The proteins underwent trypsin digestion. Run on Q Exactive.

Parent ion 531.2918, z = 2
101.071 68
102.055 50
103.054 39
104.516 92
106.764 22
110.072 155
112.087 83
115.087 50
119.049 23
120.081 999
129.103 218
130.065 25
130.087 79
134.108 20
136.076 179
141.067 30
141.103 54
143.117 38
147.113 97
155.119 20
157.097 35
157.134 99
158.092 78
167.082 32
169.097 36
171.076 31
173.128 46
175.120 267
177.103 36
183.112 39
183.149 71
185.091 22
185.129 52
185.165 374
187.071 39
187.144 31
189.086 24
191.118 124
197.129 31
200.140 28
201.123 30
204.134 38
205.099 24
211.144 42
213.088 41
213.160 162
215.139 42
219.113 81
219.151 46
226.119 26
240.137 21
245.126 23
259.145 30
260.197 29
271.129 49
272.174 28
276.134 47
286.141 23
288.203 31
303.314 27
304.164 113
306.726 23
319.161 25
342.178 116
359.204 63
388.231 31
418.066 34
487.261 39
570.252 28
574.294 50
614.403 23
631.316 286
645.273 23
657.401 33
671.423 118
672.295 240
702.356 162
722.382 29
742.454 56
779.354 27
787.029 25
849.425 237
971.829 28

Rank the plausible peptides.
{"LVFAGSGAPSR": "99%"}

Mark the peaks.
{"immonium R-NH3": 112.087, "immonium F": 120.081, "internal AP-CO": 141.103, "internal PS-CO": 157.097, "y(1)-NH3": 158.092, "internal PS-H2O": 167.082, "internal AP": 169.097, "y(1)": 175.120, "internal PS": 185.091, "a(2)": 185.165, "internal FA-CO": 191.118, "b(2)": 213.160, "internal FA": 219.113, "internal GAP": 226.119, "y(2)-NH3": 245.126, "internal FAG": 276.134, "y(3)-NH3": 342.178, "y(3)": 359.204, "y(5)": 487.261, "y(6)": 574.294, "y(7)": 631.316, "y(8)": 702.356, "y(9)": 849.425}

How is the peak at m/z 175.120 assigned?
The signal at m/z 175.120 is annotated y(1): the last residue (R), charge 1+.

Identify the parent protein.
BNR/Asp-box repeat protein (L490_0422, A0ABR4R8I1), residues 94 to 104.

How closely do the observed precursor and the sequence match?
A theoretical m/z of 531.2905 puts the error at +2.4 ppm.